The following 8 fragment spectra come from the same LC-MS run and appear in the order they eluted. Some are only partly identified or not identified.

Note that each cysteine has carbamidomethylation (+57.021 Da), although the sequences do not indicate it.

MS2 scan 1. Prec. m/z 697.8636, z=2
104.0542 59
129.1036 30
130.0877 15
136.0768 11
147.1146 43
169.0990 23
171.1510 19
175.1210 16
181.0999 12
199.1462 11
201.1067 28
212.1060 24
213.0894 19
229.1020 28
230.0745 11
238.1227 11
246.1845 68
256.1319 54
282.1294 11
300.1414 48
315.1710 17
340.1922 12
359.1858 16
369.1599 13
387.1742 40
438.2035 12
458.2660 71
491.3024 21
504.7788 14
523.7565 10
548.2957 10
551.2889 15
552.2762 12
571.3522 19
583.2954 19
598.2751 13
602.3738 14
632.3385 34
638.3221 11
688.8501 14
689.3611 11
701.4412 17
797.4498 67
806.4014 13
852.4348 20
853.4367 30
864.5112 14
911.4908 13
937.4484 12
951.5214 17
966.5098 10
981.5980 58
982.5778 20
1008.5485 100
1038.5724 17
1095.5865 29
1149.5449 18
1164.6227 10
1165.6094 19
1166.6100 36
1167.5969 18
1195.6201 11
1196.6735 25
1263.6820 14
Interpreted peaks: 147.1146 -> y1, 246.1845 -> y2, 458.2660 -> y4, 571.3522 -> y5, 797.4498 -> y7, 911.4908 -> y8, 1008.5485 -> y9, 504.7788 -> y9++, 1095.5865 -> y10, 548.2957 -> y10++, 1166.6100 -> y11, 1263.6820 -> y12, 632.3385 -> y12++, 229.1020 -> b2, 300.1414 -> b3, 387.1742 -> b4, 598.2751 -> b6, 937.4484 -> b9, 1149.5449 -> b11, 129.1036 -> y1-H2O, 130.0877 -> y1-NH3, 282.1294 -> b3-H2O, 369.1599 -> b4-H2O, 201.1067 -> a2, 688.8501 -> prec-H2O++, 169.0990 -> internal PA, 212.1060 -> internal PN, 213.0894 -> internal PD, 238.1227 -> internal PAS-H2O, 256.1319 -> internal PAS, 340.1922 -> internal PEL, 438.2035 -> internal PNPE, 551.2889 -> internal PNPEL, 552.2762 -> internal PELPD, 104.0542 -> imm M
First choice: MPASPNPELPDVK
Certainty: 0.99

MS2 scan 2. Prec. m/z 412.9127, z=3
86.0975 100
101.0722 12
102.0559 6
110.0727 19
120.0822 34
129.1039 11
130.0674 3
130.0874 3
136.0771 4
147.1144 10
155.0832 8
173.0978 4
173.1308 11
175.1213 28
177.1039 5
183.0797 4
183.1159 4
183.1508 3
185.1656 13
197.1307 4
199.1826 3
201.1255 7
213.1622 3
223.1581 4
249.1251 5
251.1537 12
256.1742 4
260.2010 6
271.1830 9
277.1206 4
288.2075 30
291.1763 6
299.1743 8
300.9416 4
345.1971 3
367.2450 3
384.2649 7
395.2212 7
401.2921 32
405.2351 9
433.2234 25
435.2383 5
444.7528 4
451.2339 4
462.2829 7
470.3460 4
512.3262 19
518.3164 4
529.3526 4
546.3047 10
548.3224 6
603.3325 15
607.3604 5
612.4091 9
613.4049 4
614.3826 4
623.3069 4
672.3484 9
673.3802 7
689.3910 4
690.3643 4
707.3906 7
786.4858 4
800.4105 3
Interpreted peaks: 175.1213 -> y1, 288.2075 -> y2, 401.2921 -> y3, 529.3526 -> y4, 786.4858 -> y7, 462.2829 -> y8++, 451.2339 -> b4, 271.1830 -> y2-NH3, 384.2649 -> y3-NH3, 512.3262 -> y4-NH3, 183.0797 -> b2-H2O, 433.2234 -> b4-H2O, 546.3047 -> b5-H2O, 603.3325 -> b6-H2O, 690.3643 -> b7-H2O, 102.0559 -> a1, 223.1581 -> internal LH-CO, 251.1537 -> internal LH, 86.0975 -> imm L/I, 101.0722 -> imm Q, 110.0727 -> imm H
First choice: EALHLGSQLLR
Certainty: 0.99

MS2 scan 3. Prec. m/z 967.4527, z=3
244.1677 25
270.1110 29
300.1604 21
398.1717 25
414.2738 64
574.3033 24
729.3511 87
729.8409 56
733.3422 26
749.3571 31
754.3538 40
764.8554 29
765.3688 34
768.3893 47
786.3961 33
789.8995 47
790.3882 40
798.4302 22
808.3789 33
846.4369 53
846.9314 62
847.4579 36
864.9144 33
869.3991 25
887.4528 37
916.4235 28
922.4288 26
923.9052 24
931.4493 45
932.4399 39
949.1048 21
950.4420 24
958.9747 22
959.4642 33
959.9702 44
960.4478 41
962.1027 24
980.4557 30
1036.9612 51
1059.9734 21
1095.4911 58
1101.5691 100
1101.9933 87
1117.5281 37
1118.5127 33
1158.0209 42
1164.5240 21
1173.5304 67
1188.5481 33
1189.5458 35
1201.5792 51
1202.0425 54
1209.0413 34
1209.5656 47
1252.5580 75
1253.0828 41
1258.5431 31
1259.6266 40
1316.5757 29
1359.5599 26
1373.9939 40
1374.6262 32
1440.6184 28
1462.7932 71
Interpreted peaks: 414.2738 -> y4, 574.3033 -> y5, 768.3893 -> y7, 931.4493 -> y8, 1117.5281 -> y9, 1188.5481 -> y10, 1059.9734 -> y18++, 1173.5304 -> y21++, 1209.0413 -> y22++, 1252.5580 -> y23++, 1316.5757 -> y25++, 1095.4911 -> b22++, 1164.5240 -> y21-H2O++, 1189.5458 -> b14-NH3
First choice: GPNGASAGVAAQ(+0.98)HSQCFAAWYGHCPGLK
Certainty: 0.40
Lower-ranked matches: GPNGASAGVAAQHSQ(+0.98)CFAAWYGHCPGLK - 0.35; something unlisted - 0.25
The peaks do not settle the modification site.

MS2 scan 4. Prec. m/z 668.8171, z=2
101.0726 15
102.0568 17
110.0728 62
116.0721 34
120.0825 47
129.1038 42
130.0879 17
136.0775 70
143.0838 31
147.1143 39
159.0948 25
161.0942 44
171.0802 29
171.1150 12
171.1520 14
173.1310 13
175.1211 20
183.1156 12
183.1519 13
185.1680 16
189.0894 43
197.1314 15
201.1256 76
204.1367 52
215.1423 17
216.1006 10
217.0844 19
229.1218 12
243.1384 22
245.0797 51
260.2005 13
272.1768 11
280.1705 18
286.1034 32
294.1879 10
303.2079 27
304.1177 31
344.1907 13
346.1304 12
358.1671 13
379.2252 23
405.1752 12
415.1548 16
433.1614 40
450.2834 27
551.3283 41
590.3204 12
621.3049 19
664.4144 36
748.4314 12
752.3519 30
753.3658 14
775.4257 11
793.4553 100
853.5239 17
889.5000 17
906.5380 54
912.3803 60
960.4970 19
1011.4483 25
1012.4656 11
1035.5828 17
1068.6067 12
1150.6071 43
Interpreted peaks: 175.1211 -> y1, 621.3049 -> y5, 752.3519 -> y6, 912.3803 -> y7, 1011.4483 -> y8, 102.0568 -> a1
First choice: EPVVCMSDMLR
Certainty: 0.85
Lower-ranked matches: something unlisted - 0.15

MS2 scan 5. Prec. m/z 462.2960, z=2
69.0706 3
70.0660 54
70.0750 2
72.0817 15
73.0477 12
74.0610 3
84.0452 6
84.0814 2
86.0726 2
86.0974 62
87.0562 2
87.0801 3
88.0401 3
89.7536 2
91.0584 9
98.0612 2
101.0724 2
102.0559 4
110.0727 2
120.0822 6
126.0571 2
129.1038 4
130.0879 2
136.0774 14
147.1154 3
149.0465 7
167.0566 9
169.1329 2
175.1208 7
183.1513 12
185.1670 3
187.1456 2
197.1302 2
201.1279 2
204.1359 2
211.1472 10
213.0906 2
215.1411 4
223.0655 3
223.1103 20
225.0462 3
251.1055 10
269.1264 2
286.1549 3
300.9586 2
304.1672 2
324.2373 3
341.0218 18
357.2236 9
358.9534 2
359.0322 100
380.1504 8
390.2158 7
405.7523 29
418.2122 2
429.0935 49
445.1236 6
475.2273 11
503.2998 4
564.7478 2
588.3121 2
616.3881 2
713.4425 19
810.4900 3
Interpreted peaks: 147.1154 -> y1, 204.1359 -> y2, 390.2158 -> y3, 503.2998 -> y4, 616.3881 -> y5, 713.4425 -> y6, 357.2236 -> y6++, 810.4900 -> y7, 405.7523 -> y7++, 211.1472 -> b2, 129.1038 -> y1-H2O, 130.0879 -> y1-NH3, 183.1513 -> a2, 70.0660 -> imm P, 84.0814 -> imm K-NH3, 86.0974 -> imm L/I
First choice: IPPLIWGK
Certainty: 0.99

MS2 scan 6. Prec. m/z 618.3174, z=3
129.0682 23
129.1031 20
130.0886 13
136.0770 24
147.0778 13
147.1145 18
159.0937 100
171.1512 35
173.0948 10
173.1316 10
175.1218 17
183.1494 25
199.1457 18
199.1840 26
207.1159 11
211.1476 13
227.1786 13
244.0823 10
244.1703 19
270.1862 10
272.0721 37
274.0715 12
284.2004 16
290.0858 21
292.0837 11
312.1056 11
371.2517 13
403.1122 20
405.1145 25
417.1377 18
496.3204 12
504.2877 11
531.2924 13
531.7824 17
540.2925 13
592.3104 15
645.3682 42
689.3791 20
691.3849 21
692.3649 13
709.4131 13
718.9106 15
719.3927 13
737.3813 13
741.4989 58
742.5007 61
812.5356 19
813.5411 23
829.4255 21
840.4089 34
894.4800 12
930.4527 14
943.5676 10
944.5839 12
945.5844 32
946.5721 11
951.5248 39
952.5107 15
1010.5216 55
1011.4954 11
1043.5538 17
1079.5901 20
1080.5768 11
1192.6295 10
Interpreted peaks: 175.1218 -> y1, 709.4131 -> y6, 894.4800 -> y8, 951.5248 -> y9, 1079.5901 -> y10, 540.2925 -> y10++, 645.3682 -> y12++, 718.9106 -> y13++, 417.1377 -> b3, 531.7824 -> y10-NH3++, 159.0937 -> imm W
First choice: DDWFPLQGGQGQVHLR
Certainty: 0.85
Lower-ranked matches: something unlisted - 0.15

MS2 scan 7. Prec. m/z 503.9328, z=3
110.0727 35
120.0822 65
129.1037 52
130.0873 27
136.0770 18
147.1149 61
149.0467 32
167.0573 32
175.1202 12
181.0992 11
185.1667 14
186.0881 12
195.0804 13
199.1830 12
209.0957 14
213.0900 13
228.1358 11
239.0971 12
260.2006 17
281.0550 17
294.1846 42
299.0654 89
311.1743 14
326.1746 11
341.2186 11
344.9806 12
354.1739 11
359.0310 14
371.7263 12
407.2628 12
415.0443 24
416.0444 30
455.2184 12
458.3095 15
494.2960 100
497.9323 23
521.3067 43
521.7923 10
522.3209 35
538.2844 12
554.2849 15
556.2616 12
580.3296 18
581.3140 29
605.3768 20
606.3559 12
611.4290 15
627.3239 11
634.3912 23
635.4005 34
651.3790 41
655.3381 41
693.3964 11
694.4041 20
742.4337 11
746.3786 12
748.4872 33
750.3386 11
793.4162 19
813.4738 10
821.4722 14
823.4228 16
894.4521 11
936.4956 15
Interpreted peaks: 175.1202 -> y1, 458.3095 -> y4, 605.3768 -> y5, 742.4337 -> y6, 371.7263 -> y6++, 813.4738 -> y7, 209.0957 -> b2-NH3, 750.3386 -> b7-H2O, 497.9323 -> prec-H2O+++, 110.0727 -> imm H, 120.0822 -> imm F
First choice: QPENPMAHFLLGR
Certainty: 0.70
Lower-ranked matches: something unlisted - 0.30

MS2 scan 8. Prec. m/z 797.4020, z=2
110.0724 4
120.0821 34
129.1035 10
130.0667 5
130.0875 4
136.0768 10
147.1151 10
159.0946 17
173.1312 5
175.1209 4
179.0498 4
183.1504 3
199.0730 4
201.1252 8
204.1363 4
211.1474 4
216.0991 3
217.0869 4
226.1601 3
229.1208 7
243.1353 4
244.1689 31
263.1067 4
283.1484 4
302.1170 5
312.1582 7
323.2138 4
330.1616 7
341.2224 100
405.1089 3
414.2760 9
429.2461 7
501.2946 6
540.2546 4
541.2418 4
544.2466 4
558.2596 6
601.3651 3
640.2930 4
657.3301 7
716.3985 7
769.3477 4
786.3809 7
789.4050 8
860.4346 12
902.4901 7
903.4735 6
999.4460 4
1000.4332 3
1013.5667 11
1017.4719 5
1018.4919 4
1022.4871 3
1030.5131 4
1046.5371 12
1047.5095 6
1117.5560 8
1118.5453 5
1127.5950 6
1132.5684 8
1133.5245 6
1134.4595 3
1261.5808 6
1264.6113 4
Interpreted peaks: 147.1151 -> y1, 204.1363 -> y2, 414.2760 -> y4, 501.2946 -> y5, 789.4050 -> y7, 860.4346 -> y8, 1046.5371 -> y9, 1117.5560 -> y10, 1264.6113 -> y11, 217.0869 -> b2, 330.1616 -> b3, 129.1035 -> y1-H2O, 130.0875 -> y1-NH3, 199.0730 -> b2-H2O, 312.1582 -> b3-H2O, 120.0821 -> imm F, 159.0946 -> imm W
First choice: ESLFAWACQSPLGK
Certainty: 0.99

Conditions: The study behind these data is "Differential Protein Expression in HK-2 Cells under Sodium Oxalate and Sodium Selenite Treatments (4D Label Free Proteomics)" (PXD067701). The analysed material came from Homo sapiens. Digestion: trypsin. The spectra come from Q Exactive, and fragmentation was by HCD.